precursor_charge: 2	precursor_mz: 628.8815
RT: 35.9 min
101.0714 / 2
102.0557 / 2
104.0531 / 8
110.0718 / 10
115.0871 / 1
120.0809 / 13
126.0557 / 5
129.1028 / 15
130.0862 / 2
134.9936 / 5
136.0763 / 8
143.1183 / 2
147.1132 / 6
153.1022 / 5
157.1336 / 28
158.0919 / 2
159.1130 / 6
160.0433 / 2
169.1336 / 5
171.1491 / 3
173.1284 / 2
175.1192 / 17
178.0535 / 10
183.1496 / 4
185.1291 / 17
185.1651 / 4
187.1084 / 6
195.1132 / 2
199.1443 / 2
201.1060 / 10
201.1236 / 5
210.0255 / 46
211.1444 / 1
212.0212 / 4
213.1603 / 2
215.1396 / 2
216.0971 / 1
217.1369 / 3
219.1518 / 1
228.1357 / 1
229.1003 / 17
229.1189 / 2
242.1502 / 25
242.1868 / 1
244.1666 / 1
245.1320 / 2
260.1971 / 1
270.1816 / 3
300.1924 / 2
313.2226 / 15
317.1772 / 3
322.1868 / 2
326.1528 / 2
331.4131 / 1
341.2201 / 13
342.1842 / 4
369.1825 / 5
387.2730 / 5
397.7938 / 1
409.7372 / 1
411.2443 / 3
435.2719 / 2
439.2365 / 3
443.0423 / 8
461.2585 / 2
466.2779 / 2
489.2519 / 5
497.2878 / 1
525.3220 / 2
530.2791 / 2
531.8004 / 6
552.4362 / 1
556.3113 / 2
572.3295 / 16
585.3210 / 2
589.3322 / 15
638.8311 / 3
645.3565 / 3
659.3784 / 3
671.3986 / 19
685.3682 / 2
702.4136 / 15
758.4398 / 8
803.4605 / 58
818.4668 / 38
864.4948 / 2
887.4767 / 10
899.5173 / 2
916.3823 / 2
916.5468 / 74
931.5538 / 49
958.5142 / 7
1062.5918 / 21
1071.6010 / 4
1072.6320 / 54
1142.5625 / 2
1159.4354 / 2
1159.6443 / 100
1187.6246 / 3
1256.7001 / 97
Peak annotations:
y1+	175.12
y3+	387.27
y5+	589.33
y6+	702.41
y7+	803.46
y8+	916.55
y10+	1072.63
b2+	185.13
b3+	242.15
b4+	341.22
y1-NH3+	158.09
y8-NH3+	899.52
a2+	157.13
a4+	313.22
int(IGV)	270.18
Matches:
  AIGVITLSDVLR [99%]
Mods: none | Elemental formula: C56H101N15O17 | Backbone bonds with an ion: 8 of 11 | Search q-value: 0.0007 | Protein: CBS domain containing protein (ACA1_066020, L8H067) | Position in protein: 353-364 | Precursor neutral mass: 1255.748 Da | Residues the ladder does not order: A1-I2, S8-D9, V10-L11

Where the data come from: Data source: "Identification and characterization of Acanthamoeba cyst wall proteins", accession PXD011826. Origin (species): Acanthamoeba castellanii str. Neff. Sample details: strain: Neff; material: purified mature cyst walls. Digestion of the proteins employed trypsin.